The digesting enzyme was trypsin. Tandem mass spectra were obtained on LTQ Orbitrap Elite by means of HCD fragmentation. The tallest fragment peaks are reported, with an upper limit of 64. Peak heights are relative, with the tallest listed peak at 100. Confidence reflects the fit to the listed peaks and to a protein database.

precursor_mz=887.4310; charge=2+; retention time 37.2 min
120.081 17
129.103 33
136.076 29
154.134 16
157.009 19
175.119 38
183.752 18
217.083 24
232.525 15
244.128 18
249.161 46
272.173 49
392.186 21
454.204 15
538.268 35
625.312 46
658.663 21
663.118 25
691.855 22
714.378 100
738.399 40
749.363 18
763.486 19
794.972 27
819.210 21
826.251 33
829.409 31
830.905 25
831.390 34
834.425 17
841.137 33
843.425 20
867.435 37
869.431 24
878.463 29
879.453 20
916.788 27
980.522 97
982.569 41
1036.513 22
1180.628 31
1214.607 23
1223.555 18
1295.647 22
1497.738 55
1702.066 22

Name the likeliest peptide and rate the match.
1. IYDSDSILELSHEPR | probable, 90%

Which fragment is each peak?
y1 175.119
y2 272.173
y4 538.268
y5 625.312
y6 738.399
y7 867.435
y8 980.522
y10 1180.628
y11 1295.647
y12^2 691.855
y13 1497.738
y13^2 749.363
y14^2 830.905
b3 392.186
a2 249.161
Imm-Y 136.076

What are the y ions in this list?
y1, y2, y4, y5, y6, y7, y8, y10, y11, y12, y13 and y14.